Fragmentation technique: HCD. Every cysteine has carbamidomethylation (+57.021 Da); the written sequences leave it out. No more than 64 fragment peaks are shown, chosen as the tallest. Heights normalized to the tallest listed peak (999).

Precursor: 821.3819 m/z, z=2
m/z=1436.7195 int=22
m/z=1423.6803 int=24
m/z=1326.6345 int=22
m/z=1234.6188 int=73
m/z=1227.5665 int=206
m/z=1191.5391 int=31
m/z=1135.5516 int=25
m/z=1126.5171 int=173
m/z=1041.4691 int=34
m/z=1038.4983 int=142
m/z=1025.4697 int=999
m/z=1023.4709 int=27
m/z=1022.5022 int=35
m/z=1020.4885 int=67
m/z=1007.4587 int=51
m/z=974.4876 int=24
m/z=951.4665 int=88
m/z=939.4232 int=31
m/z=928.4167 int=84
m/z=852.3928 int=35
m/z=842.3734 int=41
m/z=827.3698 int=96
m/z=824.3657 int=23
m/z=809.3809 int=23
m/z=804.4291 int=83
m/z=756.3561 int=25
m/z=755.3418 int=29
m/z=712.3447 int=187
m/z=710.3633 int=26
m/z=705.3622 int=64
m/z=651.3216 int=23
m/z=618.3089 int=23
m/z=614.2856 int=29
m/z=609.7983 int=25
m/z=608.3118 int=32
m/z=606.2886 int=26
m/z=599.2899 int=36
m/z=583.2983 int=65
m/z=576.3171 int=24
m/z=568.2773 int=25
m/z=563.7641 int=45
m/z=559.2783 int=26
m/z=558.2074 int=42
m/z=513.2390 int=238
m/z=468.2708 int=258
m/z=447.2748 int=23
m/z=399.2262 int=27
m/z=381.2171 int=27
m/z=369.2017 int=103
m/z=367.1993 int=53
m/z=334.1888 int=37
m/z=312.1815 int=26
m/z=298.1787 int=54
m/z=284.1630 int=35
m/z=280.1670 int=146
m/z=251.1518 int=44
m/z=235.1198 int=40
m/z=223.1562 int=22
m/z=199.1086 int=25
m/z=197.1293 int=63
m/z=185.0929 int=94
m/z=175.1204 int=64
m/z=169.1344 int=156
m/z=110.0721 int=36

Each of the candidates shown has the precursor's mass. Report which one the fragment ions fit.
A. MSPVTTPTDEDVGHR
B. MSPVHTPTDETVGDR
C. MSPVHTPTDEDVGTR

The answer is A. For the b and y ions, the match counts are 16 for A, 6 for B and 6 for C.

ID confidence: secure
Fragment annotation: y1 175.1204 | y2 312.1815 | y3 369.2017 | y4 468.2708 | y5 583.2983 | y6 712.3447 | y7 827.3698 | y8 928.4167 | y9 1025.4697 | y9++ 513.2390 | y10 1126.5171 | y10++ 563.7641 | y11 1227.5665 | y11++ 614.2856 | y12 1326.6345 | y13 1423.6803 | y9-H2O 1007.4587 | b6-H2O 599.2899 | b10-H2O 1041.4691 | internal-PV-CO 169.1344 | internal-SP 185.0929 | internal-PV 197.1293 | internal-TP 199.1086 | internal-PVT-H2O 280.1670 | internal-SPV 284.1630 | internal-PVT 298.1787 | internal-PVTT 399.2262 | internal-PTDED 558.2074 | immonium H 110.0721